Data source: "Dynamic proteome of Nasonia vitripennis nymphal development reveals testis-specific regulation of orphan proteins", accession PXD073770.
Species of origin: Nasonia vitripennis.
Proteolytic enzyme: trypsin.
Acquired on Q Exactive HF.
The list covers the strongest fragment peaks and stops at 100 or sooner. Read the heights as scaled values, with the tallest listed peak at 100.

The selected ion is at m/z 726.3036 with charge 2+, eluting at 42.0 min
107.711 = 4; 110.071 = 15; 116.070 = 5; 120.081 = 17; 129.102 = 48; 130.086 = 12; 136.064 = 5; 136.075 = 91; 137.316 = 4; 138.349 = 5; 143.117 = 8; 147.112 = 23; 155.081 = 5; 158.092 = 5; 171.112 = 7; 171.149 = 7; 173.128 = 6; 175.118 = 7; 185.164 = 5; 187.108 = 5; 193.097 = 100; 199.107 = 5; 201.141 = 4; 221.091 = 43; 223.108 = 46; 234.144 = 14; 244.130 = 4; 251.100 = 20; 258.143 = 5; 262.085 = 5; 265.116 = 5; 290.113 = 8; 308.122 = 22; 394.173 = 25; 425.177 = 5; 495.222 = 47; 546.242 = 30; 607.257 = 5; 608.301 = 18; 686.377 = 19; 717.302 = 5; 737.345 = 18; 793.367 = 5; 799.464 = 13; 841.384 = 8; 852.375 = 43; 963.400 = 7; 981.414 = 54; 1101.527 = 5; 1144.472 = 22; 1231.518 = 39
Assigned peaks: 147.112 is y1 +K; 234.144 is y2 +S; 394.173 is y3 +C(+57.02); 495.222 is y4 +T; 608.301 is y5 +I; 737.345 is y6 +E; 852.375 is y7 +D; 981.414 is y8 +E; 1144.472 is y9 +Y; 1231.518 is y10 +S; 221.091 is b2 +GY; 308.122 is b3 +S; 129.102 is y1-H2O; 130.086 is y1-NH3; 963.400 is y8-H2O; 607.257 is y10-H2O++; 290.113 is b3-H2O; 193.097 is a2; 717.302 is precursor-H2O++; 223.108 is int. YS-CO; 251.100 is int. YS; 262.085 is int. TC(+57.02); 136.075 is Imm-Y
Rank 1: GYSYEDEITC(+57.02)SK
Match confidence: 99%
Other contenders: none in contention
Modified residues: carbamidomethylation on C10 | Error: +0.3 ppm | Intensity explained: 77% | Bond coverage: 10 of 11 | Measured neutral mass: 1450.593 Da | Stretches of unproven order: G1-Y2